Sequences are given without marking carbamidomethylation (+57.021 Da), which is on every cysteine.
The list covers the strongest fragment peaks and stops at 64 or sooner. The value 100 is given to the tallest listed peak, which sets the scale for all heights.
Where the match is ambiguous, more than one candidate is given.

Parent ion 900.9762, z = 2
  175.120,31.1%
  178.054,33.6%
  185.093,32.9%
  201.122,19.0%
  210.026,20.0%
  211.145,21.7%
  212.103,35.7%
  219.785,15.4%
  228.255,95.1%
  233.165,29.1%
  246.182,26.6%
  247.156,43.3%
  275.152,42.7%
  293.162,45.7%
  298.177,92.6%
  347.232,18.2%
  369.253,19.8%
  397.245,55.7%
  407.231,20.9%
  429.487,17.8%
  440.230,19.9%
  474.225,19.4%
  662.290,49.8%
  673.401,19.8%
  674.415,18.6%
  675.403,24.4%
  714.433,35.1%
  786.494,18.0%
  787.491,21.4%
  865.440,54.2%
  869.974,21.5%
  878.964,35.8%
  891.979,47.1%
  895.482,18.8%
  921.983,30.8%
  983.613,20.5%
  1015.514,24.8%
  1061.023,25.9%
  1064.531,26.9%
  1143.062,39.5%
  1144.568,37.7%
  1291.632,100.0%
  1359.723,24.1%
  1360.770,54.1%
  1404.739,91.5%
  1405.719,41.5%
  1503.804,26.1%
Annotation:
ion	m/z
y1	175.120
y6	714.433
y9	1015.514
y10	1144.568
y11	1291.632
y12	1404.739
y13	1503.804
b2	185.093
b3	298.177
b4	397.245
a4	369.253
parent-H2O(2+)	891.979
Peptide call: SPLVIFEDADLQQAVR [secure]
Modifications: none; Calculated mass: 1799.9418 Da; Precursor error: -2.2 ppm; Intensity explained: 36%; Bond coverage: 8 of 15; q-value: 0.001; Residues whose order the peaks leave open: S1-P2, D8-D10, L11-V15

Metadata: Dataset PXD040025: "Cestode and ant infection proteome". Species: Temnothorax nylanderi. The study asks how the cestode Anomotaenia brevis changes its ant intermediate host Temnothorax nylanderi, which lives longer and changes behaviour and colour when infected. Haemolymph proteomes of infected ants and uninfected ants were compared to find parasite-secreted proteins and shifts in host proteins. The digest was prepared with trypsin. Spectra were acquired by HCD fragmentation; the instrument was Q Exactive HF.